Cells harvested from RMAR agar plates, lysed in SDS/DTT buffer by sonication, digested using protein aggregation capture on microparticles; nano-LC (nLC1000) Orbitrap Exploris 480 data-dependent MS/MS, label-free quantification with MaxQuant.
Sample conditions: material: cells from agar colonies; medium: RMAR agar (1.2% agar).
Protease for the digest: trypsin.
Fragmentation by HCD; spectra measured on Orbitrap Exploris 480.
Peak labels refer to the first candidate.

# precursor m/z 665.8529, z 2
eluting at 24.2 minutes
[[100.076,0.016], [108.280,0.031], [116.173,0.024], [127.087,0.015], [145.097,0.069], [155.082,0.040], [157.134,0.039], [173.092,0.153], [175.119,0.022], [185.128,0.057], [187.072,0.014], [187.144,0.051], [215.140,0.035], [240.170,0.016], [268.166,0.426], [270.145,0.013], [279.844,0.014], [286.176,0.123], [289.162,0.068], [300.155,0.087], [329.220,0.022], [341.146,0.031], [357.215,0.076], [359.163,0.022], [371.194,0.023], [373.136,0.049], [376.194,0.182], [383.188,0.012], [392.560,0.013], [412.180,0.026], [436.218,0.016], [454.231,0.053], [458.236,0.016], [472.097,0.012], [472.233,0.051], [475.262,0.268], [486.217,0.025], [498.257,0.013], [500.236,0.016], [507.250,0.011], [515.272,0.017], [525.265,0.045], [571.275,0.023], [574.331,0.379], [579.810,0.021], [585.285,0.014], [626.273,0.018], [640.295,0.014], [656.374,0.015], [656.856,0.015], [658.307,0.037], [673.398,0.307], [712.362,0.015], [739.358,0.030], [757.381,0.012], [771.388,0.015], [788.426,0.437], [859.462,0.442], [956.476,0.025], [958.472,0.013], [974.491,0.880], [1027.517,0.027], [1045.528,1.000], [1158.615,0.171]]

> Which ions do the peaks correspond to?
ion	m/z
a2	145.097
b2-H2O	155.082
int IA-CO	157.134
b2	173.092
y1	175.119
int IA	185.128
int AD	187.072
int TI-CO	187.144
int TI	215.140
b3-H2O	268.166
b3	286.176
y3	289.162
int IAD	300.155
a4	329.220
b4	357.215
int IADA	371.194
int ADAD	373.136
y4	376.194
b5-H2O	454.231
y5-NH3	458.236
y5	475.262
b6-H2O	525.265
y6	574.331
y12²⁺	579.810
b7-H2O	640.295
y7-NH3	656.374
b7	658.307
y7	673.398
b8-H2O	739.358
y8	788.426
y9	859.462
y10-H2O	956.476
y10	974.491
y11-H2O	1027.517
y11	1045.528
y12	1158.615

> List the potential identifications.
ATIADADVVVSGGR (confidence 0.99)

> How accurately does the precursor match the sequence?
The m/z should be 665.8517 in theory, so the error is +1.8 ppm.